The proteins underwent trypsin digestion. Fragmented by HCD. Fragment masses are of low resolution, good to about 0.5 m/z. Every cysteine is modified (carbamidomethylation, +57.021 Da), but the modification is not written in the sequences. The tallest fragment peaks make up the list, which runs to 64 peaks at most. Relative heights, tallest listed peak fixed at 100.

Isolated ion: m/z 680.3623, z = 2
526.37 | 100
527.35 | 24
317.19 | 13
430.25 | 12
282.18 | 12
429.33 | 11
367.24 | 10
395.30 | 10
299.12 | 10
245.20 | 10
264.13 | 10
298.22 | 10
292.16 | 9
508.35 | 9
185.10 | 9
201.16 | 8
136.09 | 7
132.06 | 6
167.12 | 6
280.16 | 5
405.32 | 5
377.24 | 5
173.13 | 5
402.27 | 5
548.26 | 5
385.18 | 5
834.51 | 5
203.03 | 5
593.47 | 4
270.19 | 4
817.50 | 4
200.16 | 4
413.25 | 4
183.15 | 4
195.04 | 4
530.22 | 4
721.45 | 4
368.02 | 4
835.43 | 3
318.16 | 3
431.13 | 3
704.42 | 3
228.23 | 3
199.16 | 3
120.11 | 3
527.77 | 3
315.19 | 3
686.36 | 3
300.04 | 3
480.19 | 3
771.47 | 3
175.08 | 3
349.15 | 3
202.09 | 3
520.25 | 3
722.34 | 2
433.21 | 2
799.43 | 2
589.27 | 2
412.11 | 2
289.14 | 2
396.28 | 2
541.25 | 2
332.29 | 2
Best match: MLLAPQNRSSSR
Confidence in the match: 90%
PTMs: none
Monoisotopic mass: 1358.7089 Da
Error: +0.9 ppm
Bond coverage: 5 of 11
Order not shown by the fragments: M1-L2, L3-A4, Q6-S9
Ions assigned:
175.08 → y1 +R
349.15 → y3 +SS
834.51 → y7
245.20 → b2 +ML
429.33 → b4 +LA
526.37 → b5 +P
332.29 → y3-NH3
817.50 → y7-NH3
508.35 → b5-H2O
527.35 → b5 iso1
835.43 → y7 iso1